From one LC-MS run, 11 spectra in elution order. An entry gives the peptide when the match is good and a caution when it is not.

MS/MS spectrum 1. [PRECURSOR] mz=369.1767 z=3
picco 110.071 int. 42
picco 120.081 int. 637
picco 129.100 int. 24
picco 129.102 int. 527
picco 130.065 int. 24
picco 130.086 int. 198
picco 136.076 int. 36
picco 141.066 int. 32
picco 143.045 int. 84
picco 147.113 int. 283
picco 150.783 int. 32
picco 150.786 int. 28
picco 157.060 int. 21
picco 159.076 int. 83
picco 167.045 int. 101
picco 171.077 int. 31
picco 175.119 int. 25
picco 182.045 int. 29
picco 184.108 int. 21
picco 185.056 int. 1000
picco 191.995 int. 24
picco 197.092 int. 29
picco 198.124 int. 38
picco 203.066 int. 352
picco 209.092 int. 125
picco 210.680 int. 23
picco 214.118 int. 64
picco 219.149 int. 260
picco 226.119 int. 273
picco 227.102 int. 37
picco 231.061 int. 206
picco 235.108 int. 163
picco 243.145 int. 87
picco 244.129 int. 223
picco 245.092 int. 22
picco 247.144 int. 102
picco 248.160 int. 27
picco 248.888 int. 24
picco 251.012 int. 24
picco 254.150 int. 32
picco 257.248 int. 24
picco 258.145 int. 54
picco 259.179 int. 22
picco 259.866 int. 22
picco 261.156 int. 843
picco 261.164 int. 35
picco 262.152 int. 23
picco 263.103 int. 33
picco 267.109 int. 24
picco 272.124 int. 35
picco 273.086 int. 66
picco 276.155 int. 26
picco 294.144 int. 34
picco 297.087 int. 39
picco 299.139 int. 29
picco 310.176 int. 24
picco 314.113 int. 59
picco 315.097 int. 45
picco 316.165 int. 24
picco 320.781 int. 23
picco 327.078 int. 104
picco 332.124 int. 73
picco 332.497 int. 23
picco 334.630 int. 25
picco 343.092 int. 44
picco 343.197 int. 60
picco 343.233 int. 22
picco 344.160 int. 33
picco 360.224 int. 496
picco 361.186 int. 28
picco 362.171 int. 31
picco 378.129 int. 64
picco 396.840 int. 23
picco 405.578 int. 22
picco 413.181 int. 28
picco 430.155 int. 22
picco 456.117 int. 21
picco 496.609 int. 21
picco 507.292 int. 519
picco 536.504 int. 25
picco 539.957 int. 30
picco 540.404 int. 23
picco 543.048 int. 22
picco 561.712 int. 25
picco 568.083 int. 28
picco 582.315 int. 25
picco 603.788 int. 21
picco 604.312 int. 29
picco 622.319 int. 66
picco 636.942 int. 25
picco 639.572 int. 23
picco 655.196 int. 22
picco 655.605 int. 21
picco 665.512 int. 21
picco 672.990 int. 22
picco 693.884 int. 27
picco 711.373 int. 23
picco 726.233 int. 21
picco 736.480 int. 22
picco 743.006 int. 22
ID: no confident match

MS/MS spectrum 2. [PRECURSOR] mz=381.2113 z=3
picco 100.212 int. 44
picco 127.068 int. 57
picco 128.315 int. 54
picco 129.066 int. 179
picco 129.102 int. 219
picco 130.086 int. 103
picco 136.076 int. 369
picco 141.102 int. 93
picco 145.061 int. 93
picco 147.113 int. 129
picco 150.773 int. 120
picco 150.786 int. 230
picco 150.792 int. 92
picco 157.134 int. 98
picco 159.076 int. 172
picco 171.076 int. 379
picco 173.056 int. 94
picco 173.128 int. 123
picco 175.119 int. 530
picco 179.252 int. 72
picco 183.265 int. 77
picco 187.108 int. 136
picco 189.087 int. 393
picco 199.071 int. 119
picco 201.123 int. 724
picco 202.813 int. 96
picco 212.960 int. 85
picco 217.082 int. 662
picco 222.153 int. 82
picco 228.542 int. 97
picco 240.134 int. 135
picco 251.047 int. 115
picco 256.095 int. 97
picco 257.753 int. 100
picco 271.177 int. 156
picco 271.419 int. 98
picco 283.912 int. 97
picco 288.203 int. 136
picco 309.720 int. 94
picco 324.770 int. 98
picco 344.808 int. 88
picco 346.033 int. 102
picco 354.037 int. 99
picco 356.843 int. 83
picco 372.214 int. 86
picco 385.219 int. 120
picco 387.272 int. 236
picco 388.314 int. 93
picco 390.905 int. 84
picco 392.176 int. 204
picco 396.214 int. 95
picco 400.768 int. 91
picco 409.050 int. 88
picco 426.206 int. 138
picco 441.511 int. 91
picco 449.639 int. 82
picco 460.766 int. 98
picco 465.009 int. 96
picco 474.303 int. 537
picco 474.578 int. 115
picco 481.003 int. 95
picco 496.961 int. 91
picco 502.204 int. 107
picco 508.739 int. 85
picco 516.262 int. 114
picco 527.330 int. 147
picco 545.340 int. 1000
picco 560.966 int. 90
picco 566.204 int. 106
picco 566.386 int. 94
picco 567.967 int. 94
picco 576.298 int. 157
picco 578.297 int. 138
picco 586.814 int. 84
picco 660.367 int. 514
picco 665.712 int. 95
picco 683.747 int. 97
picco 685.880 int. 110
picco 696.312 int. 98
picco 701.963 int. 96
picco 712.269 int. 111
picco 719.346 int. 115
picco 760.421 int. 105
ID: no peptide assigned

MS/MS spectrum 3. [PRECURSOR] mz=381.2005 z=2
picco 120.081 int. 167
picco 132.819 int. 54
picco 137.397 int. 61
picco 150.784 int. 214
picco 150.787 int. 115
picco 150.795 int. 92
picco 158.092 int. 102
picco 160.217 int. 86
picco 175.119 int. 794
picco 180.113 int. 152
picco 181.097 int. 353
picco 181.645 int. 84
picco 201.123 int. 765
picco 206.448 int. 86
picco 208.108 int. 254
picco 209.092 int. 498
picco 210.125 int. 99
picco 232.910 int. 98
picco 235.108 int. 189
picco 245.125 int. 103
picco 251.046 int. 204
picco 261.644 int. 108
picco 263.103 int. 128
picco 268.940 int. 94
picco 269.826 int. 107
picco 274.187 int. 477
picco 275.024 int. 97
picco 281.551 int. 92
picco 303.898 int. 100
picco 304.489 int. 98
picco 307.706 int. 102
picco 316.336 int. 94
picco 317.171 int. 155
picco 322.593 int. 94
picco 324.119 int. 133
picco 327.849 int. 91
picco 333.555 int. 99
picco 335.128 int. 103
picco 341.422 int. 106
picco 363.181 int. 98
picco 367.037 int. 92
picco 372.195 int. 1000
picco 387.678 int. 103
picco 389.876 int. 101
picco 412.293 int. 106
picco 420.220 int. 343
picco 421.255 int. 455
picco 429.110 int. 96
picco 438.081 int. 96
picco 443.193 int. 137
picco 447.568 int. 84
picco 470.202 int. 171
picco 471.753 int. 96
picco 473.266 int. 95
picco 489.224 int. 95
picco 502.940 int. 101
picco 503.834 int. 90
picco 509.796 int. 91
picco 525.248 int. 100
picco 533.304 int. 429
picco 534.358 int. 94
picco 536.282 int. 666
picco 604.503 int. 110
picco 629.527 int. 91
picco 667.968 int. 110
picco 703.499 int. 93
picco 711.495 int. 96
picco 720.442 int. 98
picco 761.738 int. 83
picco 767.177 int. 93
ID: unassigned

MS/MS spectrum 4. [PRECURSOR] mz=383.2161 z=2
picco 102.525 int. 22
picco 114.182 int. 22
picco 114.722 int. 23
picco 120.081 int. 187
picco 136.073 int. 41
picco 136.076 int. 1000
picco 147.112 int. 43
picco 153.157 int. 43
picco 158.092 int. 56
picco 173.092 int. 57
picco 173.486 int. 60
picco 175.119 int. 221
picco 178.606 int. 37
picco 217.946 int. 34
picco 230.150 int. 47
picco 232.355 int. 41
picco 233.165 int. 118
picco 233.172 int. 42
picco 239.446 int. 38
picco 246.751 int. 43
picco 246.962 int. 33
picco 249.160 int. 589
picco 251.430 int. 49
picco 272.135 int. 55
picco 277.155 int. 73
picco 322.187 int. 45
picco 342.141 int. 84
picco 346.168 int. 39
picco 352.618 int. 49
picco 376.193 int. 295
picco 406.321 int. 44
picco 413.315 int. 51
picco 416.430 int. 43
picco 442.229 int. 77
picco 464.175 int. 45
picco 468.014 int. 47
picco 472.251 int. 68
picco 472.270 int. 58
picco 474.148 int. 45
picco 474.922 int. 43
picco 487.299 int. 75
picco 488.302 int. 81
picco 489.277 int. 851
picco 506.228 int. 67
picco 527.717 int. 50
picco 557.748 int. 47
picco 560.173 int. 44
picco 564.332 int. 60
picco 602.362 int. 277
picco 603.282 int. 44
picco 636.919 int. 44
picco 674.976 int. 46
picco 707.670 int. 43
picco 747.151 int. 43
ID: YILGSGR
Certainty: likely, 70%
Could also be: n/a
Fragment matches:
imm(Y) 136.076
y1-NH3 158.092
y1 175.119
a2 249.160
b2 277.155
y4 376.193
y5-NH3 472.251
y5 489.277
y6 602.362

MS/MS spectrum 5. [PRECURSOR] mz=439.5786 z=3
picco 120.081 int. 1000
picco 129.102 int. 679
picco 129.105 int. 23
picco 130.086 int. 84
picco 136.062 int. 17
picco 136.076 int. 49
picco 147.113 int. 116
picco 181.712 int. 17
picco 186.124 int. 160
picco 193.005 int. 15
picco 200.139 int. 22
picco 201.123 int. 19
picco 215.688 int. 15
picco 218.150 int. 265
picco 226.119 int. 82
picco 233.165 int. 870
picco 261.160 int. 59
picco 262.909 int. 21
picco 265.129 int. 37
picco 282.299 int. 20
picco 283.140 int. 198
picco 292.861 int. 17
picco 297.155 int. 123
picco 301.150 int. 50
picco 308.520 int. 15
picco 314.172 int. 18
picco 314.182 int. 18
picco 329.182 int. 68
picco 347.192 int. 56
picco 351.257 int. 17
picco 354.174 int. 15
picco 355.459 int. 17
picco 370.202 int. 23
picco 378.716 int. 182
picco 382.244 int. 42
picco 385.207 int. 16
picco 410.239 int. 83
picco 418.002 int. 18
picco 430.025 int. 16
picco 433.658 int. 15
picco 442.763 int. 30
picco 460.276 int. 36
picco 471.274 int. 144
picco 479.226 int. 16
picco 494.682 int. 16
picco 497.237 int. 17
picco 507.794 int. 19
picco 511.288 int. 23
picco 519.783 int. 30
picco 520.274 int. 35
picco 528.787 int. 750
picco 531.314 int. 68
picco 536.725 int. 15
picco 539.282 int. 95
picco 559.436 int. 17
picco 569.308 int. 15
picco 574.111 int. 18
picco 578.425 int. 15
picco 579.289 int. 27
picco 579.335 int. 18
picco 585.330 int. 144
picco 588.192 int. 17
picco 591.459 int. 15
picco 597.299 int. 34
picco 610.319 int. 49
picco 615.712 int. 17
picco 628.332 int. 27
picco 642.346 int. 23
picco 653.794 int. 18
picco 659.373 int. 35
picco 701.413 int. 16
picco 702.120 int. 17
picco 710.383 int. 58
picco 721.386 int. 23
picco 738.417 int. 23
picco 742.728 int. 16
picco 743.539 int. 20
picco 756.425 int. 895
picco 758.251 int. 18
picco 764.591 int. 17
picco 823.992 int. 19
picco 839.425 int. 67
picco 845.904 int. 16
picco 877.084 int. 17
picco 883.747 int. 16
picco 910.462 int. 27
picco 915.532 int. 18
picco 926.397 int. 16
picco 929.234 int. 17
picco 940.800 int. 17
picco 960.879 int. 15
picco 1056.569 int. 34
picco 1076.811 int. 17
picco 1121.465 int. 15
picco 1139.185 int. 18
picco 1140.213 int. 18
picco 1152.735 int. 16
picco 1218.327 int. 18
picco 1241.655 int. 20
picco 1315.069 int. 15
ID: no confident match

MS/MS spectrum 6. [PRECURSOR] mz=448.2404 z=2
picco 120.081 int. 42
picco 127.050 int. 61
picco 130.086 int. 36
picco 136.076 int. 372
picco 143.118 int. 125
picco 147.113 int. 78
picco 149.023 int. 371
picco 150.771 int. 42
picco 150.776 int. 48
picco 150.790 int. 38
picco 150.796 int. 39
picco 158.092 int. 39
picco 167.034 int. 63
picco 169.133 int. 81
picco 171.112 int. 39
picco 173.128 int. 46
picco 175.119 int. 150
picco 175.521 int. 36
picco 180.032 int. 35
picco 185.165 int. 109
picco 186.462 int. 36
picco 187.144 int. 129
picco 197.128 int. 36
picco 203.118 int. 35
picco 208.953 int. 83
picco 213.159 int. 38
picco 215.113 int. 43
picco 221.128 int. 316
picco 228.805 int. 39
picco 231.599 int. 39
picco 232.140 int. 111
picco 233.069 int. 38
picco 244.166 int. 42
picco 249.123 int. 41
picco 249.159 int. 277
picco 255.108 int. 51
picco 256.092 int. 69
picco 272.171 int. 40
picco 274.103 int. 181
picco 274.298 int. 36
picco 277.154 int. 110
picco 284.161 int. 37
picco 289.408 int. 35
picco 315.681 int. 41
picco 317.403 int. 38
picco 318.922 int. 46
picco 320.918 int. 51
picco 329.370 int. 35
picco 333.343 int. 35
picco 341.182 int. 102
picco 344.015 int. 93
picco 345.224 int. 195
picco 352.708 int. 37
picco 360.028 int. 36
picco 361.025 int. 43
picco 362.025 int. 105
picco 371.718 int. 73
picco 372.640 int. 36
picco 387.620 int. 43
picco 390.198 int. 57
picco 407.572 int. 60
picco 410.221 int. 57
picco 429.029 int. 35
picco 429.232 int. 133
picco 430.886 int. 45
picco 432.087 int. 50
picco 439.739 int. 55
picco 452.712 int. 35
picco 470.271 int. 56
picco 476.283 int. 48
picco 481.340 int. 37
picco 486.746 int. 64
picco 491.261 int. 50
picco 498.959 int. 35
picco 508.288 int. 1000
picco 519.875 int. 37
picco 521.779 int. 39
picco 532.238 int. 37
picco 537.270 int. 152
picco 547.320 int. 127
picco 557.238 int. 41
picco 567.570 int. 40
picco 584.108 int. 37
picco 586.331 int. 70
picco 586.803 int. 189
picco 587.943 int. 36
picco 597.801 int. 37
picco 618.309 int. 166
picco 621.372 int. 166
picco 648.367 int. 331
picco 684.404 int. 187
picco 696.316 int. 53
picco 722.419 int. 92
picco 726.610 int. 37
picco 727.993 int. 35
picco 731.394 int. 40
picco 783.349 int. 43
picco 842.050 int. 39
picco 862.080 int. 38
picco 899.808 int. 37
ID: none found
Some peaks fit a peptide that may have been co-isolated: GDTIYIGR, 2+, precursor 447.74. Ions: y1 175.119, y2 232.140, b3 274.103, y3 345.224, y4 508.288, y5 621.372, y6 722.419

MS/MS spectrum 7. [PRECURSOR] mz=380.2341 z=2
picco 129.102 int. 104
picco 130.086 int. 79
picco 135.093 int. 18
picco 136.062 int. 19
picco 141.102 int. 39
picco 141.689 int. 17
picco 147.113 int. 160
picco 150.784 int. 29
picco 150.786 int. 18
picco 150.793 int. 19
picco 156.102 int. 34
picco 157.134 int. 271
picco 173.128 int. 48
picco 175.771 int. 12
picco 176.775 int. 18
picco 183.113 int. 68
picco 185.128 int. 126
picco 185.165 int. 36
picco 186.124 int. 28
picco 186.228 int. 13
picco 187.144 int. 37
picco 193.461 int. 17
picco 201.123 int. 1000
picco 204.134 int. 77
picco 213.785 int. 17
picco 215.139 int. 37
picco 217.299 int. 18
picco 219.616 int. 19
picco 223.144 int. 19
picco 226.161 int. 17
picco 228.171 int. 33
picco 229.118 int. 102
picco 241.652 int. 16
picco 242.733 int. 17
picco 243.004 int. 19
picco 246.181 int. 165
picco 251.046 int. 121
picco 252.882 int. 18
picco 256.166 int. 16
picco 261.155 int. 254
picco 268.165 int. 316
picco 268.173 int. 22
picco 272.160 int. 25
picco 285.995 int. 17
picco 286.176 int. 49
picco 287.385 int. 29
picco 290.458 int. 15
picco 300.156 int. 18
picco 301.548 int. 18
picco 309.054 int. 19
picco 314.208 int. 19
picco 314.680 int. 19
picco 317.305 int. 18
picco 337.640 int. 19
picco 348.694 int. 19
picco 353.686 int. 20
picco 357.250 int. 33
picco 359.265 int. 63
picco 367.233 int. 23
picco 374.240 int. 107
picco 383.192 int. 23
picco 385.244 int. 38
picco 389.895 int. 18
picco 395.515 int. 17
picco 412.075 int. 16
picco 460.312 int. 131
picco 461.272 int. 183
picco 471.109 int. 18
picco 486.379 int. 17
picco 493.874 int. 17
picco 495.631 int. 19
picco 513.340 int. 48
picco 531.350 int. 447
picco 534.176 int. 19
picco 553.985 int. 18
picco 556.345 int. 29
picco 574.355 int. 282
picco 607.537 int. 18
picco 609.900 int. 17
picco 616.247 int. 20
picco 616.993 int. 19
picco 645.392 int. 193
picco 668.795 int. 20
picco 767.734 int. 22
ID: DLATLVK
Certainty: very likely, 85%
Could also be: n/a
Chemical formula: C34H62N8O11
Protein match: WSC domain-containing protein (CHLRE_10g421150v5, A0A2K3D969)
Fragment matches:
y1-H2O 129.102
y1-NH3 130.086
y1 147.113
int. LA-CO 157.134
int. LA 185.128
int. TL-CO 187.144
a2 201.123
int. TL 215.139
y2-H2O 228.171
b2 229.118
y2 246.181
int. LAT-H2O 268.165
a3 272.160
int. LAT 286.176
b3 300.156
y6-NH3^2 314.208
y3 359.265
b4-H2O 383.192
int. ATLV 385.244
y4 460.312
y5-H2O 513.340
y5 531.350

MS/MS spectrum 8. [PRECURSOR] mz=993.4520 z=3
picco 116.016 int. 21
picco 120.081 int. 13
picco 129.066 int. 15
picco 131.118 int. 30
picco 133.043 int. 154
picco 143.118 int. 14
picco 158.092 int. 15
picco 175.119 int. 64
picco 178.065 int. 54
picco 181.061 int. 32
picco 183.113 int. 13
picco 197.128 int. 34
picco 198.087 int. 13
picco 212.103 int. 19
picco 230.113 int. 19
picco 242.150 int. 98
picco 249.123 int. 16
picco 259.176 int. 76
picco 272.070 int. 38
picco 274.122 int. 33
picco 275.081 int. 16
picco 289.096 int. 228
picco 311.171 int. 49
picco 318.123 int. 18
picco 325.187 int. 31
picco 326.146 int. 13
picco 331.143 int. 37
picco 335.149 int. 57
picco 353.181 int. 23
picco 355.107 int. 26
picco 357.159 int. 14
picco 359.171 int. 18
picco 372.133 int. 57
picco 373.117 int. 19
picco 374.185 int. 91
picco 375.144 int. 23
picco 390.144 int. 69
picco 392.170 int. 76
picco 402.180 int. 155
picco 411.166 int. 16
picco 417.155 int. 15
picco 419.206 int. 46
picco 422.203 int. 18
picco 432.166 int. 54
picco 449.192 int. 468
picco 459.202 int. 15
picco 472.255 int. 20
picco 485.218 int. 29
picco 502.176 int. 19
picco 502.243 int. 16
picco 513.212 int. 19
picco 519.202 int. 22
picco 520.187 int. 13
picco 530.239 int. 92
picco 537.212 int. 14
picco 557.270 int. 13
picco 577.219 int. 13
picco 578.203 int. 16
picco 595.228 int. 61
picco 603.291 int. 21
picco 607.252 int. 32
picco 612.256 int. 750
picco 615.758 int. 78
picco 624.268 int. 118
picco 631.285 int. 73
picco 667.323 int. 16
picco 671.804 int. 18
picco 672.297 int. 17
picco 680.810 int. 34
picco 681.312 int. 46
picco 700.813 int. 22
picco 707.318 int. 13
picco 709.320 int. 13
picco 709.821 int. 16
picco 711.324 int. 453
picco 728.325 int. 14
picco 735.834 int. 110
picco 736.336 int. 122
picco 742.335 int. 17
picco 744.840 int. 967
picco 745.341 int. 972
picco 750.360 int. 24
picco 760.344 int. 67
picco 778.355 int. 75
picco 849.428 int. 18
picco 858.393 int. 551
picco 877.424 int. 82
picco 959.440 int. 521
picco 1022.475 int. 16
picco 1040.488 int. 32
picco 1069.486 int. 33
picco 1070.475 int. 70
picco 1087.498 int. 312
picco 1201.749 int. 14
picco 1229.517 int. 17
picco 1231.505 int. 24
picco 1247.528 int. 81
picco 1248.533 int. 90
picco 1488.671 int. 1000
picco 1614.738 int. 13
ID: no peptide assigned

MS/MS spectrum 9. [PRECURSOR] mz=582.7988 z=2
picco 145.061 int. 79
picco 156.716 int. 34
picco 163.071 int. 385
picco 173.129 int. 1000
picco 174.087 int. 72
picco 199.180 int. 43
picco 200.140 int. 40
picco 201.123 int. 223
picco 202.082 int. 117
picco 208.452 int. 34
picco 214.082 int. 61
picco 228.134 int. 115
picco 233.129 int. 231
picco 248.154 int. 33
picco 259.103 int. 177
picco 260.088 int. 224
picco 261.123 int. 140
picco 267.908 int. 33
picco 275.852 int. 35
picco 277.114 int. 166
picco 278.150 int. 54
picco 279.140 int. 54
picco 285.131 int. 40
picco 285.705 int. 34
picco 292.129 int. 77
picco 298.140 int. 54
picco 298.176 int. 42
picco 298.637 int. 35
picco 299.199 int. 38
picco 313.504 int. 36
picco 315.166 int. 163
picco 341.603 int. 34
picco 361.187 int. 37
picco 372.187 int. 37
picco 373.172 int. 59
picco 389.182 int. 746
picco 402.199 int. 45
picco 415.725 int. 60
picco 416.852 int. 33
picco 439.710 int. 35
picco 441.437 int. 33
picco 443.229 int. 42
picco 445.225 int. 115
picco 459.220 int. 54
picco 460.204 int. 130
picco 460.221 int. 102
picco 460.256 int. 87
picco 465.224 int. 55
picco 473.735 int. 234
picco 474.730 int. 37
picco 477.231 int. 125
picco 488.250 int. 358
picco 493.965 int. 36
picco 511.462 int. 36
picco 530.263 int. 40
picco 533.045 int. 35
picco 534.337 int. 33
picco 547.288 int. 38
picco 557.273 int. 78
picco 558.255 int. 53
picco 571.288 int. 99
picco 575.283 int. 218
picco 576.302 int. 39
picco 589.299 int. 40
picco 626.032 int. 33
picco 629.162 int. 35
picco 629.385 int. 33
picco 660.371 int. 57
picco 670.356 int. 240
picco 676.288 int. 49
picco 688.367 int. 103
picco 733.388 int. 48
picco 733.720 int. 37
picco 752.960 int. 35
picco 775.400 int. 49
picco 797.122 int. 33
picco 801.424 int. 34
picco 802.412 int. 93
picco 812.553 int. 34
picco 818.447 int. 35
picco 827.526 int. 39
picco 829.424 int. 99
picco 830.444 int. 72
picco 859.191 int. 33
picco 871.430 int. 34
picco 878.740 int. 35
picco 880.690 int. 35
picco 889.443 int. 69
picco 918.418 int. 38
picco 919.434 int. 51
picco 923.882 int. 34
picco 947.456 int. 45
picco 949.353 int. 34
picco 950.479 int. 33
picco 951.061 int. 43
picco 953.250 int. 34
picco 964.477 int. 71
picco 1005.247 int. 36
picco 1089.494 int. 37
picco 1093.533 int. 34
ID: none found

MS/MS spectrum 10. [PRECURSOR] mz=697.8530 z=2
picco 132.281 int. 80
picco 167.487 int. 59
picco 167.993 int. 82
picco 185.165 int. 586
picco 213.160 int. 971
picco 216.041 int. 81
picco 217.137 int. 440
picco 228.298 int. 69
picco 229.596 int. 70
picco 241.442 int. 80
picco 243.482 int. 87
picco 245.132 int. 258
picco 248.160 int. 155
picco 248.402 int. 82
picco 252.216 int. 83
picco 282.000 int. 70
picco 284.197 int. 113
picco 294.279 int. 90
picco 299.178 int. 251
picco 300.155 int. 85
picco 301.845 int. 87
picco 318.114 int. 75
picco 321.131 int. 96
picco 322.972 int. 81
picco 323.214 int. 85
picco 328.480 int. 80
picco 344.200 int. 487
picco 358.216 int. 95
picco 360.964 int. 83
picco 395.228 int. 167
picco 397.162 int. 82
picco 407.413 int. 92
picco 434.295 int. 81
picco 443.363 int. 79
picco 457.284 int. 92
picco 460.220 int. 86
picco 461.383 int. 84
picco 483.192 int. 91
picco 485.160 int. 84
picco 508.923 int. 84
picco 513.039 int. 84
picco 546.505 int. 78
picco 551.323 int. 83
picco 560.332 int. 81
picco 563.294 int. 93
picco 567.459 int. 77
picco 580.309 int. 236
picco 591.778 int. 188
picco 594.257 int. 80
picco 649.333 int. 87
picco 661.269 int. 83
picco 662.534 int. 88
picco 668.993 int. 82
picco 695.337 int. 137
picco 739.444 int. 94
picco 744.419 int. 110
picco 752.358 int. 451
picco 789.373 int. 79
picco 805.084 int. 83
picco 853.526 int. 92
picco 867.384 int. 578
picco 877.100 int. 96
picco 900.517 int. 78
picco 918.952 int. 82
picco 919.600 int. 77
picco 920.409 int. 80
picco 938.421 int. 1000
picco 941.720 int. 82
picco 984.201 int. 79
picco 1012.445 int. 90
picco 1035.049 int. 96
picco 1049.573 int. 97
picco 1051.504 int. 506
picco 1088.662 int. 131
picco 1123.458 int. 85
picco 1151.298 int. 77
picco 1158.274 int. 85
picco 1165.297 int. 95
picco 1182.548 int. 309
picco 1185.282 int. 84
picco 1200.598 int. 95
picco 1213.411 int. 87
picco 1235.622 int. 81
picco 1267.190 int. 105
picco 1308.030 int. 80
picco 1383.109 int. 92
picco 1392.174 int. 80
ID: unknown

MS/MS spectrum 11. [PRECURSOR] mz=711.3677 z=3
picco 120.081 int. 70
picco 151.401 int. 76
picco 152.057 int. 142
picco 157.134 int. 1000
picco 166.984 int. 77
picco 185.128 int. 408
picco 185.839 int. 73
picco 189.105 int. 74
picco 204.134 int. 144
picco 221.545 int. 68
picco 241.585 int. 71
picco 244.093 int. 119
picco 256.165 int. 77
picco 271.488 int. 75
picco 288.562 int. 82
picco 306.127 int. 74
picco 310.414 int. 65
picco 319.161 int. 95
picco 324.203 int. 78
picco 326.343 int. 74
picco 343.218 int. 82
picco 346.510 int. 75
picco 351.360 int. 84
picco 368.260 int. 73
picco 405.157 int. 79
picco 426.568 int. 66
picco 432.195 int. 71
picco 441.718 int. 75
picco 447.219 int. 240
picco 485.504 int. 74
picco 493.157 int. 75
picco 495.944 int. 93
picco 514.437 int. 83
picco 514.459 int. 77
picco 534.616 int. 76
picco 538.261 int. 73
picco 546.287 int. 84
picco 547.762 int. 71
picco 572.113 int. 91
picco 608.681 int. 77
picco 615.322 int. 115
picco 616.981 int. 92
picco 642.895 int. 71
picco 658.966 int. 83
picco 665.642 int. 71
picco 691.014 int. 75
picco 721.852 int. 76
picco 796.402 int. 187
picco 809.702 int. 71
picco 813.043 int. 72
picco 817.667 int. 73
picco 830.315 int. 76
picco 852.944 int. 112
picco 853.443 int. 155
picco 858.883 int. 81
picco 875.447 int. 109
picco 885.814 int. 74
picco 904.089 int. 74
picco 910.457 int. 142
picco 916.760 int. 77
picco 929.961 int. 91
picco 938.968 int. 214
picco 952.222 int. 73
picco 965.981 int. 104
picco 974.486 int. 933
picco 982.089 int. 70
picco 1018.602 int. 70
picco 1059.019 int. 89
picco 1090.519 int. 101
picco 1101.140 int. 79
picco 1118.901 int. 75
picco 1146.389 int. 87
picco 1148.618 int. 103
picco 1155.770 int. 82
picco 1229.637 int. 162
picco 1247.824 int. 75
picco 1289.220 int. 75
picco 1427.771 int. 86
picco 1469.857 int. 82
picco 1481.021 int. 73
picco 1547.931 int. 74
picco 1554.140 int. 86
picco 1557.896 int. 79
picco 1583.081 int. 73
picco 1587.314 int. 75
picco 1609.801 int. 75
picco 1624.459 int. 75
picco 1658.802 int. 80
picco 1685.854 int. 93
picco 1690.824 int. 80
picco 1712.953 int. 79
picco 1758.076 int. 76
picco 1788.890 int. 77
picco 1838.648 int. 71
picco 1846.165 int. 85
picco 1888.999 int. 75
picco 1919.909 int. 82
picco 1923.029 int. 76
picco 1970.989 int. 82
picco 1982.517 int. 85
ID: no reliable match

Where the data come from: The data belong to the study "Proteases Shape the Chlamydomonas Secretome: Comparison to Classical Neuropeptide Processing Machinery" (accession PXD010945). This sample is of Chlamydomonas reinhardtii origin. Protease for the digest: trypsin. The data come from Orbitrap Fusion.